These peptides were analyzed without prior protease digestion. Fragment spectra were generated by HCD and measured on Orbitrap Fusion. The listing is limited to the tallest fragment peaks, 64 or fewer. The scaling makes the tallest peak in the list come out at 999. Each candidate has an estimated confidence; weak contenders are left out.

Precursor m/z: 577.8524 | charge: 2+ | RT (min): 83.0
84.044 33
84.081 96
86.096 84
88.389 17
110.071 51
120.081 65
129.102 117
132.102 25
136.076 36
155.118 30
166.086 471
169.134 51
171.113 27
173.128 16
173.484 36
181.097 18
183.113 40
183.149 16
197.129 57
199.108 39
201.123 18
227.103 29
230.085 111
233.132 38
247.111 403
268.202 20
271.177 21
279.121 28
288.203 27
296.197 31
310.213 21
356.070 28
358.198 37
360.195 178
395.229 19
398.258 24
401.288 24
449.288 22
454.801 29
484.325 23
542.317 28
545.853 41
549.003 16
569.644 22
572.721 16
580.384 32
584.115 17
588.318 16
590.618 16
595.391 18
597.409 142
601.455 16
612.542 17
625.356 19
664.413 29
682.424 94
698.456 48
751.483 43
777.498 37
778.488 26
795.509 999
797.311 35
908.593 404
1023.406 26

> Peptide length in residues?
10 residues long.

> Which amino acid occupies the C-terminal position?
Leucine or isoleucine, written L/I.

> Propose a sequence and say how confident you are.
1. VM[Oxidation]LPTPVLRL	0.99

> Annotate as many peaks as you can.
86.10 immonium L/I | 132.10 y(1) | 169.13 internal-PV-CO | 171.11 internal-PT-CO | 181.10 internal-PT-H2O | 183.11 b(2)-CH4SO | 197.13 internal-PV | 199.11 internal-PT | 247.11 b(2) | 271.18 y(2)-NH3 | 288.20 y(2) | 296.20 b(3)-CH4SO | 310.21 internal-PVL | 360.20 b(3) | 395.23 internal-PTPV | 398.26 y(7)(2+) | 401.29 y(3) | 454.80 y(8)(2+) | 545.85 precursor-CH4SO(2+) | 580.38 y(5)-NH3 | 597.41 y(5) | 664.41 internal-PTPVLR | 698.46 y(6) | 777.50 y(7)-H2O | 778.49 y(7)-NH3 | 795.51 y(7) | 908.59 y(8)

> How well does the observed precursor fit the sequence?
The calculated m/z is 577.8519, so the error is +0.8 ppm.

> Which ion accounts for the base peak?
For m/z 795.509, the assignment is y(7): the last 7 residues (PTPVLRL), charge 1+.

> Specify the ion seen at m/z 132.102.
The m/z 132.102 peak is y(1), meaning the last residue (L), charge 1+.

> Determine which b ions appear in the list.
b2 and b3.